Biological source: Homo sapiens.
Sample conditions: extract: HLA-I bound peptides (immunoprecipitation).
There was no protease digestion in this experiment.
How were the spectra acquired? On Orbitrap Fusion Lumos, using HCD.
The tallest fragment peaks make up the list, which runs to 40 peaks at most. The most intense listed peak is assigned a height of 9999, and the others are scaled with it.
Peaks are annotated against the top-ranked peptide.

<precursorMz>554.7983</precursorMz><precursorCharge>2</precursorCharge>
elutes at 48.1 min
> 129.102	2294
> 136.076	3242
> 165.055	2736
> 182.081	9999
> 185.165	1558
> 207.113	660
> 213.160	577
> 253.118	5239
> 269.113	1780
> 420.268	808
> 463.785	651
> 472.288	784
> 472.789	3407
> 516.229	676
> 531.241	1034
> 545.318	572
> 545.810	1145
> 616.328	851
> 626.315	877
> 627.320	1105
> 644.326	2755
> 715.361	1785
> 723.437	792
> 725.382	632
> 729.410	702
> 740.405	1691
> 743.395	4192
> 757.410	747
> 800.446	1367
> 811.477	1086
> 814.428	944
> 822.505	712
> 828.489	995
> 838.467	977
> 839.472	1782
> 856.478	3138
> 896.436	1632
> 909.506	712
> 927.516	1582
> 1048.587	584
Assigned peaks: [(182.081, "y1"), (253.118, "y2"), (896.436, "y8"), (213.160, "b2"), (743.395, "b7"), (856.478, "b8"), (927.516, "b9"), (725.382, "b7-H2O"), (838.467, "b8-H2O"), (909.506, "b9-H2O"), (185.165, "a2"), (828.489, "a8"), (136.076, "imm. Y")]
Best candidate: VLKTDEGIAY
Assignment confidence: 0.90
PTMs: none
Mass error: +0.8 ppm
Share of listed intensity explained: 50%
Source protein: Peroxiredoxin-2 (PRDX2, P32119)
Residues: 117-126
Organism: Homo sapiens
Observed mass: 1107.582 Da
Order taken from the database: V1-L2, K3-G7